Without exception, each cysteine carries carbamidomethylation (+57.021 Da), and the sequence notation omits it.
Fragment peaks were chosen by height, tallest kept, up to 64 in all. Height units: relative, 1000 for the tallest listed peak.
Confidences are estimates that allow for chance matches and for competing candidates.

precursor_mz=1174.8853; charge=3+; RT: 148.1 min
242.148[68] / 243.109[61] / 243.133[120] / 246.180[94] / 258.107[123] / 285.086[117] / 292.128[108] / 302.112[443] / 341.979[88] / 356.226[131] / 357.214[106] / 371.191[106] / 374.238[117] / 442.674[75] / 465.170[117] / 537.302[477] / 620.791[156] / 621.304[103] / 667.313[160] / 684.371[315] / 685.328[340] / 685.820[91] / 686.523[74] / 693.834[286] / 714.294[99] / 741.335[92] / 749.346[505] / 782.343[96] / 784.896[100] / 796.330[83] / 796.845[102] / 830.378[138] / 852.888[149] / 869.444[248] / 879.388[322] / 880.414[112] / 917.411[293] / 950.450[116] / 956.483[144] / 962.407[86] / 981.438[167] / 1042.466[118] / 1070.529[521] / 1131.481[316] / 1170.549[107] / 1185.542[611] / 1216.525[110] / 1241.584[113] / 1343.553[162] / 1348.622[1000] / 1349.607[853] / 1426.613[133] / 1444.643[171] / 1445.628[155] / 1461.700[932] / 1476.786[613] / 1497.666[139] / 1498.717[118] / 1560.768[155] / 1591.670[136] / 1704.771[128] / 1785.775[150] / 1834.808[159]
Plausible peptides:
  WDYPPSNRDPDTFLEEVLYDNSNAFYQVK | probable
Elemental formula: C161H224N38O52
Mass error: +8.2 ppm
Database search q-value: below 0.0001
Taxon: Mytilus edulis
Observed mass: 3521.634 Da
Interpreted peaks: 1348.62: y11; 1461.70: y12; 1185.54: y10; 1070.53: y9; 537.30: y4; 302.11: b2; 1131.48: b9; 684.37: y5; 917.41: b15^2+; 869.44: y7; 1343.55: b11; 667.31: int PPSNRD; 1560.77: y13; 852.89: b14^2+; 956.48: y8; 1591.67: b13; 1426.61: b12-H2O; 356.23: y3-H2O; 1704.77: b14; 243.13: int LE; 465.17: b3; 374.24: y3; 292.13: int YQ; 357.21: y3-NH3; 714.29: b12-NH3^2+; 246.18: y2; 796.33: b13^2+

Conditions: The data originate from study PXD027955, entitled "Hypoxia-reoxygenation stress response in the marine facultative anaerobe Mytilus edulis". Biological source: Mytilus edulis. Conditions of this sample: material: digestive gland mitochondria; extract: phosphoprotein enrichment; treatment: normoxic control. Proteolytic enzyme: trypsin. Measurements were performed with Q Exactive as the instrument.